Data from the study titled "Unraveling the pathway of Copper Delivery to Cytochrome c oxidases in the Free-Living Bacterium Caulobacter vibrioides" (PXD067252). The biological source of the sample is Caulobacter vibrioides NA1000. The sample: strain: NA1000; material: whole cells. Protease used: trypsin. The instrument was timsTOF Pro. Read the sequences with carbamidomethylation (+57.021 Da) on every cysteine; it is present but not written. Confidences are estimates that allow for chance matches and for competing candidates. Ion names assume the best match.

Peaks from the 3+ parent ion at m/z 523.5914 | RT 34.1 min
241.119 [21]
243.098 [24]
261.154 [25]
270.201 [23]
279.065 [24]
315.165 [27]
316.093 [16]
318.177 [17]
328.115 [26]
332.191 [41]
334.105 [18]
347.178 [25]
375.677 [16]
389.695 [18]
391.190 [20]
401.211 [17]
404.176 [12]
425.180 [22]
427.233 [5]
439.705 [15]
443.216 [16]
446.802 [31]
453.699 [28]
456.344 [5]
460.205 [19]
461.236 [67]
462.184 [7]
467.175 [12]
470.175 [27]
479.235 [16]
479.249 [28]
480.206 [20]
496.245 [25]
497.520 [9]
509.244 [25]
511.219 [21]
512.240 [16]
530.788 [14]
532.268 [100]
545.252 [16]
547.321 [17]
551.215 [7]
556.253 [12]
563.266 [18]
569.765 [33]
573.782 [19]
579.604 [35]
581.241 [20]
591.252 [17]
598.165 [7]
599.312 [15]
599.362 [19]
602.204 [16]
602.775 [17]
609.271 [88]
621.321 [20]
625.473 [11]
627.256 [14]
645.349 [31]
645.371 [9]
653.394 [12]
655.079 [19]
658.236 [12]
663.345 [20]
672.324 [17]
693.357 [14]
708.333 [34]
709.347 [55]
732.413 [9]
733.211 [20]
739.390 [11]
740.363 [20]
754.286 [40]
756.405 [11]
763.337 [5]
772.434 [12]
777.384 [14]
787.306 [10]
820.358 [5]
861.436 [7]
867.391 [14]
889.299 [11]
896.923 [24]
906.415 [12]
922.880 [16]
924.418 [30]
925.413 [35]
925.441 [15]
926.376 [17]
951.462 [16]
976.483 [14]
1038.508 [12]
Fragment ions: y2 +NK 261.154, y3 +A 332.191, y4 +E 461.236, y5 +A 532.268, y6 +L 645.349, y8 +SE 861.436, b3 +KFD 391.190, b5 +MS 609.271, b6 +V 708.333, b8 +SE 924.418, y3-NH3 315.165, y4-H2O 443.216, b5-H2O 591.252, b8-H2O 906.415, b8-H2O(2+) 453.699, DMS-H2O internal 316.093, DMS internal 334.105, b8 M+1 925.413
Proposed peptide: KFDMSVSELAEANK
Probability correct: 0.99
Calculated mass: 1567.7552 Da
Matched intensity: 32%
Measured neutral mass: 1567.752 Da
Order taken from the database: K1-D3, M4-S5, S7-E8, N13-K14